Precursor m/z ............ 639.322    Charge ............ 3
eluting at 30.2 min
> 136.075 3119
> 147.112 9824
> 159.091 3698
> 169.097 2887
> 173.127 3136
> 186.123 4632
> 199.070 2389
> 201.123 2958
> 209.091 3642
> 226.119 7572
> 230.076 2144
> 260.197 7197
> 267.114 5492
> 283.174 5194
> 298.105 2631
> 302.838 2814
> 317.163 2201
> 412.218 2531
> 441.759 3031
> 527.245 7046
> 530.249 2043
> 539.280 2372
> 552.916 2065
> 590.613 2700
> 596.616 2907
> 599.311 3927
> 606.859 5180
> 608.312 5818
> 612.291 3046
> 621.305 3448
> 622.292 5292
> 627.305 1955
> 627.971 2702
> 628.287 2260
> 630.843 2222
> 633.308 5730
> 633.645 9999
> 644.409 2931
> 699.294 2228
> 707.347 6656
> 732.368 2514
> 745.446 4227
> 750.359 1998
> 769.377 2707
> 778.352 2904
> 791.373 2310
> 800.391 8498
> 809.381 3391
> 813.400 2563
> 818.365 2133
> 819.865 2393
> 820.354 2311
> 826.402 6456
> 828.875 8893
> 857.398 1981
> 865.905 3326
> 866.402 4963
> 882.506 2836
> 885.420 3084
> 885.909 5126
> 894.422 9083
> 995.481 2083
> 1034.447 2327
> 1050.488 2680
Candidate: KGMWSEGNGSHTIRDLK
Certainty: 0.99
Mods: none | Monoisotopic mass: 1914.9370 Da | Matched intensity: 51% | Bond coverage: 10 of 16 | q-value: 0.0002 | From protein: Staphylococcal nuclease domain-containing protein 1 (Snd1, Q78PY7) | Position in protein: 161-177 | Species: Mus musculus
Fragment annotation: 147.112 [y1 +K]; 260.197 [y2 +L]; 644.409 [y5 +IRD]; 745.446 [y6 +T]; 882.506 [y7 +H]; 441.759 [y7(2+)]; 599.311 [y11(2+)]; 707.347 [y13(2+) +SE]; 800.391 [y14(2+) +W]; 865.905 [y15(2+) +M]; 894.422 [y16(2+) +G]; 596.616 [y16(3+)]; 186.123 [b2 +KG]; 317.163 [b3 +M]; 1034.447 [b10]; 828.875 [b15(2+)]; 885.420 [b16(2+) +L]; 791.373 [y14-H2O(2+)]; 857.398 [y15-NH3(2+)]; 885.909 [y16-NH3(2+)]; 169.097 [b2-NH3]; 819.865 [b15-H2O(2+)]; 820.354 [b15-NH3(2+)]; 633.308 [prec-H2O(3+)]; 633.645 [prec-NH3(3+)]; 159.091 [immonium W]; 866.402 [y15(2+) 13C]

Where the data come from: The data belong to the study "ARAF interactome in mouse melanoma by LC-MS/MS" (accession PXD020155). The sample was prepared from Mus musculus. The sample: strain: NRAS-mutated mouse melanoma cells; material: cultured melanoma cells; medium: HAM F-12 with 10% fetal bovine serum; extract: anti-ARAF immunoprecipitation, on-bead tryptic digest. Digest: trypsin. The instrument was Q Exactive HF-X, and the fragmentation method was HCD.